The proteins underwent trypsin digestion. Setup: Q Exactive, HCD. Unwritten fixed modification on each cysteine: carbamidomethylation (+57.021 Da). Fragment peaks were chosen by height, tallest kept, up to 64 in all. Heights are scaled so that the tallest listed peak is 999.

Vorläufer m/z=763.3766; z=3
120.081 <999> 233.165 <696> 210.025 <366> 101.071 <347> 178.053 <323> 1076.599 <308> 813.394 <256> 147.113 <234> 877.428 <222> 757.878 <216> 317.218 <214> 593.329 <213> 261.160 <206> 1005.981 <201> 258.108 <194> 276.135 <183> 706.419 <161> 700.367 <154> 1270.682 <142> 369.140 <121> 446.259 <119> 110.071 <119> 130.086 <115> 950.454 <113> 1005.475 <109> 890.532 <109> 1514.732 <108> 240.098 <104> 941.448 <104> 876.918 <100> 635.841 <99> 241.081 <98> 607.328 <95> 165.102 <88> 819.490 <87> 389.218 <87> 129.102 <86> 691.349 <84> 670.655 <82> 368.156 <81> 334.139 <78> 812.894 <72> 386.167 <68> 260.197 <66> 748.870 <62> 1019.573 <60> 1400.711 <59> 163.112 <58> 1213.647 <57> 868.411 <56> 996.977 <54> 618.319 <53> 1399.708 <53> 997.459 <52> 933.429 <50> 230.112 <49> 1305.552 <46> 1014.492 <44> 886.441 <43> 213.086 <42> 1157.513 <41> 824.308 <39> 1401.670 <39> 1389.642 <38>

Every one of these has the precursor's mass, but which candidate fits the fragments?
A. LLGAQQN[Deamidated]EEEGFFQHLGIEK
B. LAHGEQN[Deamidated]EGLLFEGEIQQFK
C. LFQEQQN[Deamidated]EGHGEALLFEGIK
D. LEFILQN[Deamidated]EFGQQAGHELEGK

C, sequence LFQEQQN[Deamidated]EGHGEALLFEGIK. Matched ions (b and y): 3 for A, 1 for B, 22 for C and 2 for D.

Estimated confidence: high
Peak labels: 147.113: y1; 260.197: y2; 317.218: y3; 446.259: y4; 593.329: y5; 706.419: y6; 819.490: y7; 890.532: y8; 1019.573: y9; 1076.599: y10; 1213.647: y11; 607.328: y11^2; 1270.682: y12; 635.841: y12^2; 1399.708: y13; 700.367: y13^2; 1514.732: y14; 757.878: y14^2; 950.454: y17^2; 1014.492: y18^2; 261.160: b2; 389.218: b3; 129.102: y1-18; 130.086: y1-17; 691.349: y13-18^2; 748.870: y14-18^2; 812.894: y15-18^2; 813.394: y15-17^2; 876.918: y16-18^2; 877.428: y16-17^2; 941.448: y17-18^2; 1005.475: y18-18^2; 1005.981: b18-18^2; 233.165: a2; 230.112: int. QE-28; 240.098: int. QE-18; 258.108: int. QE; 276.135: int. FQ; 334.139: int. FEG; 368.156: int. QEQ-18; 386.167: int. QEQ; 101.071: immonium Q; 110.071: immonium H; 120.081: immonium F; 1400.711: y13+i